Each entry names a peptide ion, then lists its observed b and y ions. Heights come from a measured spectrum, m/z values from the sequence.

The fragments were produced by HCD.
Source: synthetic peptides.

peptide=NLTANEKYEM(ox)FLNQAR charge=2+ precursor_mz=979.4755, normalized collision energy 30
175.119 14 y1
228.134 86 b2
488.258 43 y4
601.342 14 y5
748.410 29 y6
815.388 71 y13++
865.912 100 y14++
895.445 43 y7
922.454 29 y15++
934.463 14 b8
1024.488 43 y8
1187.551 86 y9
1315.646 57 y10
1444.689 14 y11
1558.732 14 y12

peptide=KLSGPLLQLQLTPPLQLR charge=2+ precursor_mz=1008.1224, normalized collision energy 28
175.119 7 y1
242.186 2 b2
288.203 4 y2
329.218 4 b3
386.240 2 b4
416.262 4 y3
596.377 7 b6
626.398 3 y5
709.461 17 b7
723.451 100 y6
815.506 6 y14++
824.499 33 y7
837.519 14 b8
844.017 4 y15++
887.533 4 y16++
937.583 22 y8
944.075 6 y17++
950.603 14 b9
1065.641 32 y9
1078.662 10 b10
1178.726 29 y10
1191.746 12 b11
1292.794 39 b12
1306.784 43 y11
1419.868 15 y12
1532.952 3 y13
1599.983 3 b15
1630.005 8 y14
1687.026 9 y15
1774.058 9 y16
1841.126 5 b17

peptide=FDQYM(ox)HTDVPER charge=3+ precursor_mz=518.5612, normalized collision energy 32
175.119 31 y1
201.111 8 y3++
263.103 36 b2
304.162 4 y2
391.161 10 b3
401.214 100 y3
419.663 2 b6++
427.212 36 y7++
500.283 78 y4
500.729 25 y8++
527.700 5 b8++
582.261 45 y9++
615.310 42 y5
646.290 24 y10++
703.804 96 y11++
716.357 54 y6
853.416 50 y7
1000.452 10 y8
1054.393 3 b8
1163.515 5 y9

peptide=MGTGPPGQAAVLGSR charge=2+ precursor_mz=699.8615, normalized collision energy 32
175.119 5 y1
189.069 4 b2
262.151 2 y2
290.117 2 b3
319.172 9 y3
347.138 3 b4
432.257 11 y4
444.191 2 b5
478.270 11 y10++
526.796 100 y11++
531.325 6 y5
555.307 10 y12++
602.362 8 y6
605.831 2 y13++
634.341 1 y14++
673.399 14 y7
801.458 7 y8
858.479 13 y9
955.532 60 y10
1052.585 19 y11
1109.606 10 y12
1210.654 2 y13
1267.675 1 y14